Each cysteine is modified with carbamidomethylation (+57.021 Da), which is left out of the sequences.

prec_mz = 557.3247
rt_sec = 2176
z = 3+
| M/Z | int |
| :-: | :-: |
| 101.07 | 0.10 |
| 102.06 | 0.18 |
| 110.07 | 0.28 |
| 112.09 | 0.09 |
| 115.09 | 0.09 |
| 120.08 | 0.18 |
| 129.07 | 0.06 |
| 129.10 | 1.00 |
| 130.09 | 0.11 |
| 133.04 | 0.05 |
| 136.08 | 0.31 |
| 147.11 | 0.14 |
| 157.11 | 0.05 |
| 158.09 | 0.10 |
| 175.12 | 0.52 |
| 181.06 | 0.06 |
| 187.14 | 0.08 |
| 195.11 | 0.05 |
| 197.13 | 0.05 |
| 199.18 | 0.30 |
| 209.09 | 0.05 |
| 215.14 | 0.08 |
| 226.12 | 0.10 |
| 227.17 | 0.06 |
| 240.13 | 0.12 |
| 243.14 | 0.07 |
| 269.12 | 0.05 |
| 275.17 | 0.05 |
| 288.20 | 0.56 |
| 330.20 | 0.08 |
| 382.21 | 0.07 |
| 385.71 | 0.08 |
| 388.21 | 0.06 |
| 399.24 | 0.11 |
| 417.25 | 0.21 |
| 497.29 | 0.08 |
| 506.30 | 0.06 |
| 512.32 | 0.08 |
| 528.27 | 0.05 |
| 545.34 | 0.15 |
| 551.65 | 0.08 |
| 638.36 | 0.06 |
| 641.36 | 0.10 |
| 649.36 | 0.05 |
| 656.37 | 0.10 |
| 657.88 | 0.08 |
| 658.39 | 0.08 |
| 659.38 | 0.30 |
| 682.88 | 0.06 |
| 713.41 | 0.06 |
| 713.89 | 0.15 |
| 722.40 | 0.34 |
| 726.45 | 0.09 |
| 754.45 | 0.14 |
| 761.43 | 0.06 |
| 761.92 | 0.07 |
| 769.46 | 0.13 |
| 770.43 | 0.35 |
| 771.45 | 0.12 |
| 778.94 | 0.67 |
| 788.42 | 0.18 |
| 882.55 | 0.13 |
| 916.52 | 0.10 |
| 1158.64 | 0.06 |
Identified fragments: y1 +R at 175.12, y2 +L at 288.20, y3 +E at 417.25, y4 +K at 545.34, y5 +N at 659.38, y5^2+ at 330.20, y6 +E at 788.42, y7 +K at 916.52, y9 +LE at 1158.64, y10^2+ +R at 657.88, y11^2+ +E at 722.40, y12^2+ +L at 778.94, b2 +IL at 227.17, b4 +ER at 512.32, b6 +LE at 754.45, b7 +K at 882.55, b8^2+ +E at 506.30, y1-H2O at 157.11, y1-NH3 at 158.09, y3-H2O at 399.24, y5-H2O at 641.36, y6-H2O at 770.43, y6-H2O^2+ at 385.71, y10-NH3^2+ at 649.36, y11-H2O^2+ at 713.41, y11-NH3^2+ at 713.89, b8-H2O^2+ at 497.29, b11-H2O^2+ at 682.88, a2 at 199.18, a6 at 726.45, precursor-NH3^3+ at 551.65, internal LE-CO at 215.14, internal LE at 243.14, imm E at 102.06, imm R-NH3 at 112.09, y10^2+ isotope at 658.39
Proposed peptide: ILERLEKENKELR - confident
Mods: none; Formula: C72H128N22O23; Error: +0.0 ppm; Matched intensity: 62%; Cleavages seen: 11 of 12; From protein: Dynamin-like GTPase OPA1, mitochondrial (OPA1, O60313); Protein positions: 232-244

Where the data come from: Sample: Homo sapiens. The study maps proteome changes in primary human peripheral blood mononuclear cells upon inflammatory stimulation and subsequent dexamethasone treatment. This dataset holds the cytoplasmic protein fraction of untreated control cells from three donors, each analysed as four subsamples with two runs each. Sample details: material: peripheral blood mononuclear cells; treatment: untreated control; extract: cytoplasmic proteins; method: LC-MS/MS, Q Exactive. The digestion used trypsin. Fragment ions were generated by HCD.